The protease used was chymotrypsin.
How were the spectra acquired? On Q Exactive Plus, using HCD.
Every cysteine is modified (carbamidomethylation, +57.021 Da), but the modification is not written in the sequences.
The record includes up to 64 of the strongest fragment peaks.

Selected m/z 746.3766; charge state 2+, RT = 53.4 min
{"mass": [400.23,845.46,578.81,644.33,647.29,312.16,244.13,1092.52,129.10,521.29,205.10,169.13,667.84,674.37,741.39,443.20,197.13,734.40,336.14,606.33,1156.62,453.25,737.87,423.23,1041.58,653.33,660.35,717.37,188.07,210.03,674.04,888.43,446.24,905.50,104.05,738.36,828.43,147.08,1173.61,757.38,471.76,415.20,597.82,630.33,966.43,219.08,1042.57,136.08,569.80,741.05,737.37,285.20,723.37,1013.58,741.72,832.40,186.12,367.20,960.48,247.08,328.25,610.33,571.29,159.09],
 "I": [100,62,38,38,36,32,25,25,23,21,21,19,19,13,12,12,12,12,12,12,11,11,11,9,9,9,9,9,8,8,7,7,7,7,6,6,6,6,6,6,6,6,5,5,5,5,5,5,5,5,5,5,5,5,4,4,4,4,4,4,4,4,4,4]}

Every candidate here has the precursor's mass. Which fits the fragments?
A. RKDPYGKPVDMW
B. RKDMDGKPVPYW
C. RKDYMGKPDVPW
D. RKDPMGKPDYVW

Option A, RKDPYGKPVDMW. Matched b and y ions by option: 17 for A, 5 for B, 6 for C and 5 for D.

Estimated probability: 0.99
Matched peaks: [(400.23, "b3"), (845.46, "b7"), (578.81, "b10²⁺"), (644.33, "b11²⁺"), (647.29, "y5"), (312.16, "int PVD"), (244.13, "int KD"), (1092.52, "y9"), (521.29, "b9²⁺"), (205.10, "y1"), (169.13, "int PV-CO"), (443.20, "int PVDM"), (197.13, "int PV"), (336.14, "y2"), (1156.62, "b10"), (737.87, "precursor-NH3²⁺"), (423.23, "b7²⁺"), (1041.58, "b9"), (660.35, "b5"), (717.37, "b6"), (446.24, "int PYGK"), (104.05, "imm M"), (828.43, "b7-NH3"), (471.76, "b8²⁺"), (219.08, "int DM-CO"), (136.08, "imm Y"), (569.80, "b10-H2O²⁺"), (737.37, "precursor-H2O²⁺"), (285.20, "b2"), (832.40, "y7"), (186.12, "int GK"), (247.08, "int DM"), (159.09, "imm W")]